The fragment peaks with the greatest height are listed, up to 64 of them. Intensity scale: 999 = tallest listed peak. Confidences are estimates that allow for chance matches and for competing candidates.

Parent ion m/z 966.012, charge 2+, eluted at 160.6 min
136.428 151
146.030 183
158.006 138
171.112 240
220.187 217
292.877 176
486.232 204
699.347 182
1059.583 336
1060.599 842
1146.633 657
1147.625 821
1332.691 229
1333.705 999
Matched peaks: 1059.583 (y_9); 1146.633 (y_10); 1332.691 (y_11); 171.112 (b_2); 486.232 (b_4)
Ranking: {"GLEWLWSPQIVGLYNR": "90%"}
PTMs: none | Chemical formula: C92H135N23O23 | Theoretical neutral mass: 1930.0101 Da | Explained intensity: 31% | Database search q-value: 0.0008 | From protein: Plakophilin-3 (Pkp3, Q9QY23) | Residues: 598-613 | Taxon: Mus musculus | Measured neutral mass: 1930.009 Da | Residues the ladder does not order: G1-L2, E3-W4, P8-R16

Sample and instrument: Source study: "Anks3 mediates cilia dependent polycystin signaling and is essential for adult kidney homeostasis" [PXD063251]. This one is from Mus musculus. Sample details: strain: Pkd1 flox/flox; Pax8rtTA; TetOCre; material: primary kidney cell culture; extract: anti-Anks3 immunoprecipitate, 75 kDa gel band. Proteins were subjected to digestion with trypsin. MS instrument: Q Exactive Plus.